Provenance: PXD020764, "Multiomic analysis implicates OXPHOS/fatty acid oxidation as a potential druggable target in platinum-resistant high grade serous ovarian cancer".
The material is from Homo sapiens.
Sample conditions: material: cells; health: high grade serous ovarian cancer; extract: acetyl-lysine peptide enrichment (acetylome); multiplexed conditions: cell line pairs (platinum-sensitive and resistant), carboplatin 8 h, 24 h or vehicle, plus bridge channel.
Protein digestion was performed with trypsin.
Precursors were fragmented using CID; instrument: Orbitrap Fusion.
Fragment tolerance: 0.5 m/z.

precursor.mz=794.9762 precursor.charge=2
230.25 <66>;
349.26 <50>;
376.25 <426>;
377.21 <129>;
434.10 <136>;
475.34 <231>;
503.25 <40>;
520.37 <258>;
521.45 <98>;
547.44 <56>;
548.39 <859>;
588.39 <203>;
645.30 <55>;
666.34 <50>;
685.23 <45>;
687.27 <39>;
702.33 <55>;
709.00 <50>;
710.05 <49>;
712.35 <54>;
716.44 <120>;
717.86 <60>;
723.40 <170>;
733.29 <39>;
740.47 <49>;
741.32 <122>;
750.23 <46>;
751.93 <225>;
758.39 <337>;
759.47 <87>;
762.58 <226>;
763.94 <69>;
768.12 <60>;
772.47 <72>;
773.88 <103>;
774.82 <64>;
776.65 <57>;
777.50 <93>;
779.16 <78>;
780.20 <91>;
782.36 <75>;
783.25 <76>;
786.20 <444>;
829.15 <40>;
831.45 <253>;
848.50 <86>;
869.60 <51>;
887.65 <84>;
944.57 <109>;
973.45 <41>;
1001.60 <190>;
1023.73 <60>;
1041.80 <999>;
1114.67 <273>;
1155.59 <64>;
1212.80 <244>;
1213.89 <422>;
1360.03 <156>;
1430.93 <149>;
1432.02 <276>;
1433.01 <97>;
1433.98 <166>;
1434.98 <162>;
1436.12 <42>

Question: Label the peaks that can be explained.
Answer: 376.25 y1 +K[+229.1629]; 475.34 y2 +V; 588.39 y3 +L; 758.39 y4 +K[+42.0106]; 887.65 y5 +E; 944.57 y6 +G; 1041.80 y7 +P; 1155.59 y8 +N; 1212.80 y9 +G; 434.10 b2 +[+229.1629]-FG; 548.39 b3 +N; 645.30 b4 +P; 702.33 b5 +G; 831.45 b6 +E; 1001.60 b7 +K[+42.0106]; 1114.67 b8 +L; 1213.89 b9 +V; 740.47 y4-H2O; 869.60 y5-H2O; 1023.73 y7-H2O; 685.23 b5-NH3; 349.26 a1; 520.37 a3; 786.20 precursor-H2O^2; 759.47 y4 13C

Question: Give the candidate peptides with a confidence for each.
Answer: [+229.1629]-FGNPGEK[+42.0106]LVK[+229.1629]
Confidence: 0.99
Other candidates: none